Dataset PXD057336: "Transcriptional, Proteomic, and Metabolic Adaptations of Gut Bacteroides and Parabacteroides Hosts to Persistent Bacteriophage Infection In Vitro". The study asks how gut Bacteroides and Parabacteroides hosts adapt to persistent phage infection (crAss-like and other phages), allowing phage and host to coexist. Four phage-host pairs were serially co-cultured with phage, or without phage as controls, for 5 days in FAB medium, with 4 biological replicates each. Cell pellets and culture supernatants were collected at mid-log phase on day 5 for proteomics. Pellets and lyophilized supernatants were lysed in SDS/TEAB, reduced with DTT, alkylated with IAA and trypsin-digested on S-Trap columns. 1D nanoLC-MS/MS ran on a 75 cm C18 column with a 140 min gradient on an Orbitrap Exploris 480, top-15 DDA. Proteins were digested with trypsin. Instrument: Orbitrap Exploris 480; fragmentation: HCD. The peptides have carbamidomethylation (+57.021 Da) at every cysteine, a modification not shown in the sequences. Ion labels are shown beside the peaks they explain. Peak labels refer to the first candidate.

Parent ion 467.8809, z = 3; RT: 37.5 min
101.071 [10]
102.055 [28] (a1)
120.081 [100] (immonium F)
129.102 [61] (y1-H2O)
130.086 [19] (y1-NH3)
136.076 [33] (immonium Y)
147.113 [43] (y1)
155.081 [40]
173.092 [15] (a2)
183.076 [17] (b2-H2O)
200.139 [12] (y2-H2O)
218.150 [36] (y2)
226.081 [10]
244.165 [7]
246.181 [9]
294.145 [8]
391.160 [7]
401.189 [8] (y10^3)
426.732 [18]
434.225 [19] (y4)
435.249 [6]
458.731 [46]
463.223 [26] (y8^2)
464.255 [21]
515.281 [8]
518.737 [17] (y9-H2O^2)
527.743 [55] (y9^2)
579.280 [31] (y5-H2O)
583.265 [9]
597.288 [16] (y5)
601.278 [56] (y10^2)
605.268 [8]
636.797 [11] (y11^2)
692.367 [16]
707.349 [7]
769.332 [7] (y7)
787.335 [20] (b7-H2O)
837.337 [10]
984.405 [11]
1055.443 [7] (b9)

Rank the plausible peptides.
1. EAFERGDYSEAK - near certain